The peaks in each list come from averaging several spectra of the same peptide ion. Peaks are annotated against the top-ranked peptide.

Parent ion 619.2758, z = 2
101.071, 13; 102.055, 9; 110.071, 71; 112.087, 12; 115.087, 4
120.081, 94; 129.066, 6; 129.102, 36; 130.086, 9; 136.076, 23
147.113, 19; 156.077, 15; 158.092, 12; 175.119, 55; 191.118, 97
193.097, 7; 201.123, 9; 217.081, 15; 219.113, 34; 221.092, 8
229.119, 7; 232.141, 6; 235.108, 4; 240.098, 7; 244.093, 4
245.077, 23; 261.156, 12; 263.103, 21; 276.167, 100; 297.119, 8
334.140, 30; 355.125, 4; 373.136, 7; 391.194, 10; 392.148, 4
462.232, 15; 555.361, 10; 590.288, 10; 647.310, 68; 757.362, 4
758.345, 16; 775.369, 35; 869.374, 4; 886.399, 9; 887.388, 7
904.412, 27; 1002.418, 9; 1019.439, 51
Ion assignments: [(101.071, "imm Q"), (102.055, "imm E"), (112.087, "imm R-NH3"), (120.081, "imm F"), (158.092, "y1-NH3"), (175.119, "y1"), (191.118, "a2"), (217.081, "internal-DT"), (219.113, "b2"), (235.108, "internal-FD-CO"), (245.077, "internal-DE"), (263.103, "internal-FD"), (276.167, "y2"), (334.140, "b3"), (355.125, "internal-DEQ-H2O"), (373.136, "internal-DEQ"), (391.194, "y3"), (392.148, "internal-FDE"), (462.232, "y4"), (590.288, "y5"), (647.310, "y6"), (757.362, "y7-H2O"), (758.345, "y7-NH3"), (775.369, "y7"), (886.399, "y8-H2O"), (887.388, "y8-NH3"), (904.412, "y8"), (1002.418, "y9-NH3"), (1019.439, "y9")]
Best hit: AFDEQGQADTR
Match confidence: 99%
Chemical formula: C50H76N16O21 | Stretches of unproven order: A1-F2

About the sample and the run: The biological source of the sample is Escherichia coli. Peptide fragmentation: HCD.